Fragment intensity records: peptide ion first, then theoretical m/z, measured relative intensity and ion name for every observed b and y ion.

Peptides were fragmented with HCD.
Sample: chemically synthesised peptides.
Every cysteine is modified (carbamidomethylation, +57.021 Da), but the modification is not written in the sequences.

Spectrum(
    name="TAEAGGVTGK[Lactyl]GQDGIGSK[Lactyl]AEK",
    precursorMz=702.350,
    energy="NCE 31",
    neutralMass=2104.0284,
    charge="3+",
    msms=[(1558.734, 3, "b(17)"), (1519.760, 13, "y(14)"), (1418.712, 32, "y(13)"), (1361.691, 4, "y(12)"), (1301.597, 13, "b(14)"), (1244.575, 5, "b(13)"), (1161.575, 249, "y(11)"), (1104.553, 47, "y(10)"), (1002.498, 11, "y(20)++"), (1001.490, 4, "b(11)"), (979.969, 7, "b(20)++"), (976.495, 423, "y(9)"), (966.979, 17, "y(19)++"), (944.468, 82, "b(10)"), (866.939, 12, "y(17)++"), (861.468, 350, "y(8)"), (838.429, 6, "y(16)++"), (804.446, 130, "y(7)"), (760.384, 28, "y(14)++"), (744.352, 49, "b(9)"), (736.355, 7, "b(16)++"), (709.860, 5, "y(13)++"), (691.362, 999, "y(6)"), (687.331, 81, "b(8)"), (681.349, 118, "y(12)++"), (651.302, 45, "b(14)++"), (634.341, 180, "y(5)"), (586.283, 205, "b(7)"), (565.278, 11, "b(12)++"), (552.780, 21, "y(10)++"), (547.309, 78, "y(4)"), (487.215, 54, "b(6)"), (472.738, 3, "b(10)++"), (431.237, 19, "y(8)++"), (430.193, 49, "b(5)"), (402.727, 13, "y(7)++"), (373.172, 149, "b(4)"), (347.193, 142, "y(3)"), (346.185, 43, "y(6)++"), (317.674, 6, "y(5)++"), (302.135, 202, "b(3)"), (276.155, 105, "y(2)"), (173.092, 568, "b(2)"), (147.113, 189, "y(1)")]
)

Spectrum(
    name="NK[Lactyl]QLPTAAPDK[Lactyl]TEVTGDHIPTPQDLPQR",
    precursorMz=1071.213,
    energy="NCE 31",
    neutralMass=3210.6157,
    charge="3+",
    msms=[(1738.886, 10, "b(15)"), (1574.792, 20, "y(14)"), (1449.236, 56, "y(26)++"), (1416.723, 32, "y(12)"), (1385.206, 78, "y(25)++"), (1328.664, 915, "y(24)++"), (1301.696, 30, "y(11)"), (1280.138, 43, "y(23)++"), (1229.614, 66, "y(22)++"), (1194.095, 52, "y(21)++"), (1180.092, 9, "b(21)++"), (1164.637, 50, "y(10)"), (1158.577, 238, "y(20)++"), (1052.537, 375, "y(18)++"), (1051.553, 394, "y(9)"), (954.500, 2, "y(8)"), (952.479, 7, "y(17)++"), (896.484, 50, "b(8)"), (853.453, 100, "y(7)"), (837.434, 15, "y(15)++"), (825.446, 77, "b(7)"), (737.376, 2, "y(13)++"), (653.362, 8, "b(5)"), (651.352, 11, "y(11)++"), (628.341, 17, "y(5)"), (582.822, 7, "y(10)++"), (556.309, 420, "b(4)"), (513.314, 299, "y(4)"), (497.272, 24, "b(9)++"), (443.225, 885, "b(3)"), (400.230, 134, "y(3)"), (315.166, 999, "b(2)"), (257.161, 5, "y(4)++"), (175.119, 117, "y(1)")]
)

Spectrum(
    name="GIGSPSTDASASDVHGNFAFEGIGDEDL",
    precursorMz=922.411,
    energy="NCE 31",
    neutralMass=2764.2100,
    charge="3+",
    msms=[(1771.788, 10, "b(19)"), (1734.761, 45, "y(16)"), (1700.751, 25, "b(18)"), (1553.683, 7, "b(17)"), (1520.665, 50, "y(14)"), (1383.606, 140, "y(13)"), (1382.618, 20, "b(15)"), (1317.565, 59, "b(27)++"), (1269.549, 90, "y(25)++"), (1226.033, 20, "y(24)++"), (1212.542, 65, "y(11)"), (1195.530, 57, "b(25)++"), (1109.506, 64, "b(23)++"), (1083.467, 7, "y(21)++"), (1065.474, 36, "y(10)"), (1052.964, 193, "b(22)++"), (1025.953, 43, "y(20)++"), (1024.453, 24, "b(21)++"), (959.932, 132, "b(20)++"), (944.432, 73, "b(11)"), (911.400, 55, "y(17)++"), (886.398, 312, "b(19)++"), (867.884, 140, "y(16)++"), (850.879, 76, "b(18)++"), (847.368, 264, "y(8)"), (810.370, 36, "y(15)++"), (786.363, 16, "b(9)"), (777.345, 58, "b(17)++"), (720.323, 234, "b(16)++"), (718.325, 326, "y(7)"), (715.326, 241, "b(8)"), (661.304, 367, "y(6)"), (600.299, 57, "b(7)"), (548.220, 298, "y(5)"), (499.251, 210, "b(6)"), (491.198, 33, "y(4)"), (412.219, 425, "b(5)"), (376.171, 118, "y(3)"), (315.166, 603, "b(4)"), (247.129, 999, "y(2)"), (228.134, 349, "b(3)"), (171.113, 878, "b(2)"), (132.102, 821, "y(1)")]
)

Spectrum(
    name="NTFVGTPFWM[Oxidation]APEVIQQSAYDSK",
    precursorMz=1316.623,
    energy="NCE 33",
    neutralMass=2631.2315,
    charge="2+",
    msms=[(1582.742, 95, "y(14)"), (1435.706, 433, "y(13)"), (1364.669, 999, "y(12)"), (1138.574, 214, "y(10)"), (1050.504, 59, "b(9)"), (1039.505, 366, "y(9)"), (926.421, 348, "y(8)"), (798.363, 229, "y(7)"), (670.304, 524, "y(6)"), (620.304, 54, "b(6)"), (583.272, 185, "y(5)"), (512.235, 288, "y(4)"), (462.235, 117, "b(4)"), (363.166, 732, "b(3)"), (349.172, 276, "y(3)"), (234.145, 531, "y(2)"), (216.098, 706, "b(2)"), (147.113, 83, "y(1)")]
)

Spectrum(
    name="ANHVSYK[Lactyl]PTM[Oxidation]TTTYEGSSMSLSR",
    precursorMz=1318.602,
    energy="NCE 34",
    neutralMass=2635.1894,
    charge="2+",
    msms=[(462.267, 571, "y(4)"), (422.215, 999, "b(4)"), (323.146, 837, "b(3)"), (175.119, 910, "y(1)")]
)

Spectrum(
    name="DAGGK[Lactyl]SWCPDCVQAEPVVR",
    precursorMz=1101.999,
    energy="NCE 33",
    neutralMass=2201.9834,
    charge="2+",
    msms=[(897.515, 110, "y(8)"), (798.447, 307, "y(7)"), (774.342, 72, "b(7)"), (670.388, 270, "y(6)"), (599.351, 204, "y(5)"), (588.262, 56, "b(6)"), (501.230, 173, "b(5)"), (470.309, 999, "y(4)"), (301.114, 79, "b(4)"), (274.187, 55, "y(2)"), (244.093, 60, "b(3)"), (187.071, 58, "b(2)"), (175.119, 417, "y(1)")]
)

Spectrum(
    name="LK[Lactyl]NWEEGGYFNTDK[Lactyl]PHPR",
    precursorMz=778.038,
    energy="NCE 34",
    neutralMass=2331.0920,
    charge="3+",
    msms=[(1460.692, 132, "y(12)"), (1403.670, 125, "y(11)"), (1183.585, 386, "y(9)"), (1036.517, 892, "y(8)"), (986.458, 102, "b(8)"), (913.915, 184, "b(14)++"), (821.426, 203, "y(6)"), (795.371, 121, "y(13)++"), (730.849, 163, "y(12)++"), (706.399, 597, "y(5)"), (518.762, 103, "y(8)++"), (506.283, 599, "y(4)"), (428.250, 280, "b(3)"), (409.231, 112, "y(3)"), (314.207, 538, "b(2)"), (272.172, 470, "y(2)"), (175.119, 999, "y(1)")]
)

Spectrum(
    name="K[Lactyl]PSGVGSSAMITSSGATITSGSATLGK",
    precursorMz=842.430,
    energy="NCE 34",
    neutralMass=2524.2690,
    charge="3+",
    msms=[(1190.089, 220, "b(26)++"), (1163.084, 447, "y(26)++"), (1105.036, 845, "b(24)++"), (1054.512, 644, "b(23)++"), (1018.994, 257, "b(22)++"), (633.357, 79, "y(7)"), (541.298, 66, "b(5)"), (418.266, 277, "y(4)"), (317.218, 315, "y(3)"), (298.176, 110, "b(2)"), (204.134, 34, "y(2)"), (147.113, 999, "y(1)")]
)

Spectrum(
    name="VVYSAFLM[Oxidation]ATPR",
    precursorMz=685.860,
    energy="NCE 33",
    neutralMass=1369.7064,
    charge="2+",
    msms=[(1271.645, 28, "y(11)"), (1196.602, 35, "b(11)"), (1172.577, 864, "y(10)"), (1009.514, 746, "y(9)"), (922.482, 469, "y(8)"), (851.444, 708, "y(7)"), (704.376, 587, "y(6)"), (667.345, 34, "b(6)"), (591.292, 456, "y(5)"), (520.277, 27, "b(5)"), (461.744, 23, "y(8)++"), (449.239, 56, "b(4)"), (444.257, 292, "y(4)"), (426.226, 37, "y(7)++"), (373.219, 216, "y(3)"), (362.207, 125, "b(3)"), (352.692, 58, "y(6)++"), (272.172, 540, "y(2)"), (199.144, 999, "b(2)"), (175.119, 175, "y(1)")]
)

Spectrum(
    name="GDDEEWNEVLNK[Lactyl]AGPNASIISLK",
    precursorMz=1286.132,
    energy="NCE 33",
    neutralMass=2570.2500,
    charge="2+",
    msms=[(1384.779, 867, "y(13)"), (1070.620, 922, "y(11)"), (999.583, 999, "y(10)"), (546.168, 836, "b(5)"), (460.313, 761, "y(4)"), (347.229, 857, "y(3)")]
)

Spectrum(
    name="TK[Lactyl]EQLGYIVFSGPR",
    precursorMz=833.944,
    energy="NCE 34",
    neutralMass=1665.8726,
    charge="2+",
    msms=[(1365.716, 669, "y(12)"), (1236.674, 400, "y(11)"), (1108.615, 450, "y(10)"), (995.531, 999, "y(9)"), (938.509, 201, "y(8)"), (892.441, 14, "b(7)"), (775.446, 243, "y(7)"), (729.378, 14, "b(6)"), (672.356, 29, "b(5)"), (662.362, 248, "y(6)"), (563.294, 209, "y(5)"), (559.272, 97, "b(4)"), (431.214, 348, "b(3)"), (416.225, 117, "y(4)"), (329.193, 70, "y(3)"), (302.171, 578, "b(2)"), (272.172, 40, "y(2)"), (175.119, 113, "y(1)")]
)

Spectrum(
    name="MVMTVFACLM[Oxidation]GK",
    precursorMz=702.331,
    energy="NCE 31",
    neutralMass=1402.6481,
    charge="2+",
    msms=[(1200.528, 28, "b(10)"), (780.378, 18, "b(7)"), (624.284, 20, "y(5)"), (464.254, 126, "y(4)"), (463.204, 177, "b(4)"), (362.157, 165, "b(3)"), (351.170, 187, "y(3)"), (231.116, 999, "b(2)"), (147.113, 157, "y(1)")]
)